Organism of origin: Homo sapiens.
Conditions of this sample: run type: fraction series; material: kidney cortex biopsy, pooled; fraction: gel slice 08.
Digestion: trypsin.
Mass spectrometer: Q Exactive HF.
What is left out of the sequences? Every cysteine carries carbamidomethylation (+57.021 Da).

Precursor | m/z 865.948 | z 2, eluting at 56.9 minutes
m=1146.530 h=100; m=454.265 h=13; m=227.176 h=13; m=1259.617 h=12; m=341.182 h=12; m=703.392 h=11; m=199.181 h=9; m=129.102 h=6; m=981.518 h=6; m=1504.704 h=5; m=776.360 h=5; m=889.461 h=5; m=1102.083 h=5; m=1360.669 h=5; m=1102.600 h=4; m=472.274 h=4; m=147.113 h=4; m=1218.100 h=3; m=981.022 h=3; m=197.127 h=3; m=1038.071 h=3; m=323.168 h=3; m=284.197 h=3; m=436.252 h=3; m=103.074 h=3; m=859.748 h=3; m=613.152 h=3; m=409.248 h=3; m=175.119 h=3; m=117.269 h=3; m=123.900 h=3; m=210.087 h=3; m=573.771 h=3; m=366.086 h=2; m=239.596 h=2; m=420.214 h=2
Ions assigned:
175.119 → y(1) +R
776.360 → y(6)
1146.530 → y(9) +PLC
573.771 → y(9)^2
1259.617 → y(10) +I
1360.669 → y(11) +T
1504.704 → y(13) +GS
227.176 → b(2) +LL
284.197 → b(3) +G
472.274 → b(5) +ST
454.265 → b(5)-H2O
199.181 → a(2)
Shortlist: {"LLGSTIPLCSAQWER": "99%"}
Modified residues: only the fixed ones
Intensity explained: 64%
Backbone bonds with an ion: 7 of 14
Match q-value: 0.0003
Protein match: Carnitine O-palmitoyltransferase 1, liver isoform (CPT1A, P50416)
Position in protein: 296-310
Measured neutral mass: 1729.881 Da
Order not shown by the fragments: P7-C9, S10-E14